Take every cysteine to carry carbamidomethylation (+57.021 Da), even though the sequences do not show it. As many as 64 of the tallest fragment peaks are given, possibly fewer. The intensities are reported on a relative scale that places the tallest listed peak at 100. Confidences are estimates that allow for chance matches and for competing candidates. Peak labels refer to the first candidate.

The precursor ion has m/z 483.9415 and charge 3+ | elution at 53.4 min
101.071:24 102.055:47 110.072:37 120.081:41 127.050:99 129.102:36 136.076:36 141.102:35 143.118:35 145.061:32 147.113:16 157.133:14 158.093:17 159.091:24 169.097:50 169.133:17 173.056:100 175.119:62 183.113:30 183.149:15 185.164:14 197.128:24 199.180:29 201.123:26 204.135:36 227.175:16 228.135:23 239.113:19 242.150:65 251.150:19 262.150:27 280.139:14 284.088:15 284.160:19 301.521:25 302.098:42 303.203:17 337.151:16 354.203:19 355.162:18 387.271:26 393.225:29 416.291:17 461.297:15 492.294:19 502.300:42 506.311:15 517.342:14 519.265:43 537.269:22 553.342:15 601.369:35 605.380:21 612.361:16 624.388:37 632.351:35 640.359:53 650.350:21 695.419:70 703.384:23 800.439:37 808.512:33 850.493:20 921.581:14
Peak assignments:
102.055	immonium E
110.072	immonium H
129.102	y1-H2O
145.061	a2
147.113	y1
173.056	b2
204.135	y2
228.135	internal VGA
242.150	internal GAL
280.139	internal AAH
284.088	b3-H2O
302.098	b3
303.203	y3
393.225	internal LAAH
416.291	y4
461.297	y9²⁺
553.342	y5
624.388	y6
695.419	y7
808.512	y8
921.581	y9
What it could be:
* GDEVGALLAAHLVGK (prob. 99%)
PTMs: none
Theoretical neutral mass: 1448.7987 Da
Precursor error: +2.7 ppm
Share of listed intensity explained: 37%
Bonds covered: 11 of 14
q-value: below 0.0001
Another precursor seems to contribute: WTRPVPLVDVLR [z=3] - y1 175.119, y3 387.271, y4 502.300, y5 601.369, b5 640.359, b7 850.493

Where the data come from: Taxon: Streptomyces peucetius subsp. caesius. For digestion, trypsin was used. Instrument: Q Exactive HF, HCD.